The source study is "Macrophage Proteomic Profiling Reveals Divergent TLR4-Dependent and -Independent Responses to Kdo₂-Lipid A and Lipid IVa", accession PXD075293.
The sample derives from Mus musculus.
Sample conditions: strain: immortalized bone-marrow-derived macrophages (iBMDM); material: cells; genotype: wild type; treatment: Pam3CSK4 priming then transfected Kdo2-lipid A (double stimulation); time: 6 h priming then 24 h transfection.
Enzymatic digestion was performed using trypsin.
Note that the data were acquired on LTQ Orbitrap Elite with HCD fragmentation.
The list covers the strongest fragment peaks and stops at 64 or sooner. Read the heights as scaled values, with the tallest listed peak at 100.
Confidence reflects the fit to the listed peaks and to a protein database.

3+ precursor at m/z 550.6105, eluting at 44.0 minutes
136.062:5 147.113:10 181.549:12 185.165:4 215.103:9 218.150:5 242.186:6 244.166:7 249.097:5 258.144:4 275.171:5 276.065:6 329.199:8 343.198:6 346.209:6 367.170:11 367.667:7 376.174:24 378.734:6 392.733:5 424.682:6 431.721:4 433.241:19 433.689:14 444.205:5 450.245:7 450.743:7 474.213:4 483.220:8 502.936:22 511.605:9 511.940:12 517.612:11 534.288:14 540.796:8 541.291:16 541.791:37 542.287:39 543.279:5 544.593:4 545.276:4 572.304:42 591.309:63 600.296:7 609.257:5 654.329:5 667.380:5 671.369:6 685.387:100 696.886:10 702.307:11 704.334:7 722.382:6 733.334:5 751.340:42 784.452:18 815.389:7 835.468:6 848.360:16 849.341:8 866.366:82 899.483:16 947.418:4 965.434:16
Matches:
- LKSDGALVDC[Carbamidomethyl]GTSAQK (very strong, 99%)
Molecular formula: C67H116N20O26S; Theoretical neutral mass: 1648.8090 Da; Error: +0.4 ppm; Matched intensity: 66%; Bonds covered: 11 of 15; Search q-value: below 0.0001; From protein: Sepiapterin reductase (Spr, Q64105); Protein positions: 226-241; Protein's organism: Mus musculus
What each peak is: 147.113 y(1)+, 215.103 internal VD, 242.186 b(2)+, 258.144 y(2)-NH3+, 275.171 y(2)+, 276.065 internal DC[Carbamidomethyl], 343.198 b(7)++, 346.209 y(3)+, 367.170 y(7)-H2O++, 376.174 y(7)++, 392.733 b(8)++, 424.682 y(8)-H2O++, 433.241 y(4)+, 433.689 y(8)++, 450.245 b(9)++, 450.743 b(9)++ M+1, 474.213 y(9)-H2O++, 483.220 y(9)++, 534.288 y(5)+, 572.304 b(6)+, 591.309 y(6)+, 667.380 b(7)-H2O+, 685.387 b(7)+, 733.334 y(7)-H2O+, 751.340 y(7)+, 784.452 b(8)+, 848.360 y(8)-H2O+, 849.341 y(8)-NH3+, 866.366 y(8)+, 899.483 b(9)+, 947.418 y(9)-H2O+, 965.434 y(9)+